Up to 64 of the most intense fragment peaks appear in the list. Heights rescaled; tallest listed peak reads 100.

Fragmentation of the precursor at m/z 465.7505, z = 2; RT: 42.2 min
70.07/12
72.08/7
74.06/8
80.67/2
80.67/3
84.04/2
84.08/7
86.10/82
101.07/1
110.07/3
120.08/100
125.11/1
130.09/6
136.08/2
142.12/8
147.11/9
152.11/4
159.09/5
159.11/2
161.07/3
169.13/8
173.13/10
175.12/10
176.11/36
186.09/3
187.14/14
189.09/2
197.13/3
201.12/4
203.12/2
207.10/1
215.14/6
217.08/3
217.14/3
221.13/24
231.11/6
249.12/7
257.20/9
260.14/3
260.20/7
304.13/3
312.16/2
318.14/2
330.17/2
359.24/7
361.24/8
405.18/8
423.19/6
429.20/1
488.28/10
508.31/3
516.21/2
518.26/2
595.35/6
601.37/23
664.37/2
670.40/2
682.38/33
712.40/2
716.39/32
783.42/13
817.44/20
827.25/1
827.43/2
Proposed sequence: FTSSFTLK, high
PTMs: none | Calculated monoisotopic mass: 929.4858 Da | Error: +0.7 ppm | Intensity explained: 54% | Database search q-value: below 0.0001 | Neutral mass: 929.486 Da | Order not shown by the fragments: none
Annotation: 147.11 -> y1; 260.20 -> y2; 361.24 -> y3; 508.31 -> y4; 595.35 -> y5; 682.38 -> y6; 783.42 -> y7; 249.12 -> b2; 423.19 -> b4; 130.09 -> y1-NH3; 664.37 -> y6-H2O; 231.11 -> b2-H2O; 318.14 -> b3-H2O; 405.18 -> b4-H2O; 221.13 -> a2; 189.09 -> TS internal; 74.06 -> imm(T); 84.08 -> imm(K-NH3); 86.10 -> imm(L/I); 120.08 -> imm(F)
Probable co-eluting peptide: LTDLEALR (2+), giving 175.12 -> y1; 215.14 -> b2; 330.17 -> b3; 359.24 -> y3; 488.28 -> y4; 601.37 -> y5; 716.39 -> y6; 817.44 -> y7

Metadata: Sample organism: Schistosoma mansoni. Sample details: material: esophageal fragment; time: adult, 45 days after mouse infection. The peptides come from proteins digested with trypsin.